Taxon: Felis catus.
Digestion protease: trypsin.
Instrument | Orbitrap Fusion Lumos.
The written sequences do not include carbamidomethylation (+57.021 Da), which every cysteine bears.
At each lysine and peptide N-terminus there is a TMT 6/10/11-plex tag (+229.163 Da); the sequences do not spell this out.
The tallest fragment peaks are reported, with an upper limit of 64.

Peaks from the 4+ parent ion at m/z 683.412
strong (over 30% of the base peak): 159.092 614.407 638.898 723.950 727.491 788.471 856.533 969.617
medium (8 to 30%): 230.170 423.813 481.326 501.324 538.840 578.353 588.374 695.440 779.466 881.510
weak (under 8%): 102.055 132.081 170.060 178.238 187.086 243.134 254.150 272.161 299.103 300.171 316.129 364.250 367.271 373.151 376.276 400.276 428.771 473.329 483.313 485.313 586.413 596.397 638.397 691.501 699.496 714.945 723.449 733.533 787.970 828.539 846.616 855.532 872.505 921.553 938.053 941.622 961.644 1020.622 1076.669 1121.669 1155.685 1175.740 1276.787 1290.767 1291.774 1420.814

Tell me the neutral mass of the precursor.
2729.619 Da, from (m/z − 1.00728) × 4.

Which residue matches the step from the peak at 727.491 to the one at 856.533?
Subtraction gives 129.042, which matches the residue mass of glutamate (E) (129.043).

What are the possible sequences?
1. GLTLIELWEGLTVDDIKK, almost certain, 99%

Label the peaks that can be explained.
376.276 is y1 | 733.533 is y2 | 367.271 is y2(2+) | 846.616 is y3 | 423.813 is y3(2+) | 961.644 is y4 | 481.326 is y4(2+) | 1076.669 is y5 | 538.840 is y5(2+) | 1175.740 is y6 | 588.374 is y6(2+) | 1276.787 is y7 | 638.898 is y7(2+) | 695.440 is y8(2+) | 723.950 is y9(2+) | 788.471 is y10(2+) | 881.510 is y11(2+) | 938.053 is y12(2+) | 400.276 is b2 | 501.324 is b3 | 614.407 is b4 | 727.491 is b5 | 856.533 is b6 | 969.617 is b7 | 714.945 is y9-H2O(2+) | 779.466 is y10-H2O(2+) | 872.505 is y11-H2O(2+) | 483.313 is b3-H2O | 596.397 is b4-H2O | 473.329 is a3 | 586.413 is a4 | 699.496 is a5 | 828.539 is a6 | 941.622 is a7 | 243.134 is IE internal | 254.150 is GLT-H2O internal | 272.161 is GLT internal | 300.171 is LW internal | 316.129 is WE internal | 373.151 is WEG internal | 102.055 is imm(E) | 159.092 is imm(W) | 230.170 is whole tag